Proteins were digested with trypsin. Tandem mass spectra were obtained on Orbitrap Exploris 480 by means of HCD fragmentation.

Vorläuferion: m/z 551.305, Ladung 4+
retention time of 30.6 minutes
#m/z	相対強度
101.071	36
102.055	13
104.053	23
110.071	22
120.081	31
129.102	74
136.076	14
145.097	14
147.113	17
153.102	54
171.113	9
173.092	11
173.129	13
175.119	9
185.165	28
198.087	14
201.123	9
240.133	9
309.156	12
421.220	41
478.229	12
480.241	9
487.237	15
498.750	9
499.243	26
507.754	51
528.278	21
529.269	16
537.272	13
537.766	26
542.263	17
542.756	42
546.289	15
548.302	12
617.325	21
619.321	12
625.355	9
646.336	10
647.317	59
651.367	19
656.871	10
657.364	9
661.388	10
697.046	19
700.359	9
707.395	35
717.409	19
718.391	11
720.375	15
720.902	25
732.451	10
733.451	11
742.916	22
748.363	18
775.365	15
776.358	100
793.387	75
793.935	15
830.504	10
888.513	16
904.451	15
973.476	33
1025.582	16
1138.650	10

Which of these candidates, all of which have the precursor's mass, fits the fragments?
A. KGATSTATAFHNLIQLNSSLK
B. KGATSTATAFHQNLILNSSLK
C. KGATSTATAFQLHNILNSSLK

C, that is, KGATSTATAFQLHNILNSSLK.

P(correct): 99%
Ions assigned:
147.113,y1
548.302,y5
661.388,y6
888.513,y8
1025.582,y9
1138.650,y10
707.395,y12 2+
742.916,y13 2+
546.289,b6
617.325,b7
619.321,b18 3+
129.102,y1-H2O
625.355,y11-NH3 2+
240.133,b3-NH3
120.081,b3-H2O 2+
528.278,b6-H2O
700.359,b8-H2O
101.071,imm. Q
110.071,imm. H